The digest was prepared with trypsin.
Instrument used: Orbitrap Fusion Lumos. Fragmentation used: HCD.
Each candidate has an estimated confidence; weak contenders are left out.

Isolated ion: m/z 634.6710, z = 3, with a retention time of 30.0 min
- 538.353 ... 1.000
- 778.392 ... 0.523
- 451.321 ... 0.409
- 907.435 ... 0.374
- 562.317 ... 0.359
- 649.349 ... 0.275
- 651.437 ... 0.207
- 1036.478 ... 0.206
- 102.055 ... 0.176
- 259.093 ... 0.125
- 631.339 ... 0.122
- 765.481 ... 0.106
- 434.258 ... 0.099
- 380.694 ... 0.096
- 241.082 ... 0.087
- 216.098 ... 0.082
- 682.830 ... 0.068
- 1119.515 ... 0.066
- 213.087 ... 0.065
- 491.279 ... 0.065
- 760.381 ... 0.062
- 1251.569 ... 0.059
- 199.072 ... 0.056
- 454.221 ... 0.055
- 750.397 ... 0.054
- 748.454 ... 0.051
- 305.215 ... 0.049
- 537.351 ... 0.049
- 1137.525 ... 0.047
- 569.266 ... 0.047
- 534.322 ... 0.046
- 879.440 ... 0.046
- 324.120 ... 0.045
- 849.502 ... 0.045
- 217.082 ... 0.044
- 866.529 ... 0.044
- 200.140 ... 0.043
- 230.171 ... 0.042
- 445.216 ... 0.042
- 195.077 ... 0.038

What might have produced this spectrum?
[TMTpro]-EGASEEETNLSK[TMTpro] 0.99

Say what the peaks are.
102.055	Imm-E
199.072	internal-SE-18
216.098	internal-TN
217.082	internal-SE
241.082	internal-EE-18
259.093	internal-EE
305.215	intact tag
434.258	b1
451.321	y1
491.279	b2
534.322	a3
538.353	y2
562.317	b3
631.339	b4-18
649.349	b4
651.437	y3
748.454	y4-17
750.397	a5
760.381	b5-18
765.481	y4
778.392	b5
849.502	y5-17
866.529	y5
879.440	a6
907.435	b6
1036.478	b7
1119.515	b8-18
1137.525	b8
1251.569	b9

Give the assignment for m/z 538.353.
That's y2 at m/z 538.353, in other words the last 2 residues (SK), charge 1+.

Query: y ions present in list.
y1, y2, y3, y4 and y5.

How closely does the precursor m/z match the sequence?
The calculated m/z is 634.6698, so the error is +1.9 ppm.